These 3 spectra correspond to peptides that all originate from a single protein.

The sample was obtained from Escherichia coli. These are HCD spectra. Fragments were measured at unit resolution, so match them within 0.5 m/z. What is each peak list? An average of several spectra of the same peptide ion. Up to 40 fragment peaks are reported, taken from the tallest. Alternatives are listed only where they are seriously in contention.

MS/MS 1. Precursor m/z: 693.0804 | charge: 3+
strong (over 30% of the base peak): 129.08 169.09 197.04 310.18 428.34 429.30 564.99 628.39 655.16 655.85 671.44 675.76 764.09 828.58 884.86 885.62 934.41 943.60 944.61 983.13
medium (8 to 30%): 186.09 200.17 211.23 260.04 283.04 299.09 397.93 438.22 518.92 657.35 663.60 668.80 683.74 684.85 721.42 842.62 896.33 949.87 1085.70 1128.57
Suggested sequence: IPVLQGLLDGKTDVSIPALK [99%]
Identified fragments:
- y2, 260.04
- y4, 428.34
- y6, 628.39
- y8, 842.62
- y9, 943.60
- y11, 1128.57
- y11++, 564.99
- y15++, 764.09
- y17++, 884.86
- y18++, 934.41
- b2, 211.23
- b3, 310.18
- b7, 721.42
- b13++, 675.76
- y1-H2O, 129.08
- y9 13C, 944.61

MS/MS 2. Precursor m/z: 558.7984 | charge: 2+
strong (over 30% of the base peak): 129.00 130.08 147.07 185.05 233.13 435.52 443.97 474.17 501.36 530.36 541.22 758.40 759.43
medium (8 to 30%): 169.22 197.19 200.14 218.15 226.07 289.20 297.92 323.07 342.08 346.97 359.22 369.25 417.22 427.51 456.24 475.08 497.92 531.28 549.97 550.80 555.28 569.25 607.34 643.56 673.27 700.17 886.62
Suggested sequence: DDKDLLQAAK [99%]
Identified fragments:
- y1, 147.07
- y2, 218.15
- y3, 289.20
- y4, 417.22
- y5, 530.36
- y6, 643.56
- y7, 758.40
- y8, 886.62
- y8++, 443.97
- y9++, 501.36
- b3, 359.22
- b4, 474.17
- y2-H2O, 200.14
- b3-NH3, 342.08
- b4-H2O, 456.24
- b5-H2O, 569.25
- precursor-H2O++, 549.97

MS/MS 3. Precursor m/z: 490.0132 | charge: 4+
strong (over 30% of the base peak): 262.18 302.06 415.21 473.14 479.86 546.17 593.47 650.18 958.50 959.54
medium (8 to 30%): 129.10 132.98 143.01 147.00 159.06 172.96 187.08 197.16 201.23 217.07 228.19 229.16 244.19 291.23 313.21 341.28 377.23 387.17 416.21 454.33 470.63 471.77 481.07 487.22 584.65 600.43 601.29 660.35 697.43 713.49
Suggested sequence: DADIMIIGGIPDKLKDDK [99%]
Identified fragments:
- y1, 147.00
- y2, 262.18
- y3, 377.23
- y8, 958.50
- y8++, 479.86
- y11++, 593.47
- y12++, 650.18
- b2, 187.08
- b3, 302.06
- b4, 415.21
- b5, 546.17
- y1-H2O, 129.10
- y4-H2O, 487.22
- y13-H2O++, 697.43
- a2, 159.06
- b4 13C, 416.21
- y8 13C, 959.54

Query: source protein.
Cyclic di-GMP-binding protein (bcsB, P37652).

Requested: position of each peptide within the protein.
DDKDLLQAAK (321-330), IPVLQGLLDGKTDVSIPALK (456-475), DADIMIIGGIPDKLKDDK (598-615).

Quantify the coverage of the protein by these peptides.
They cover 48 of 779 residues (6%).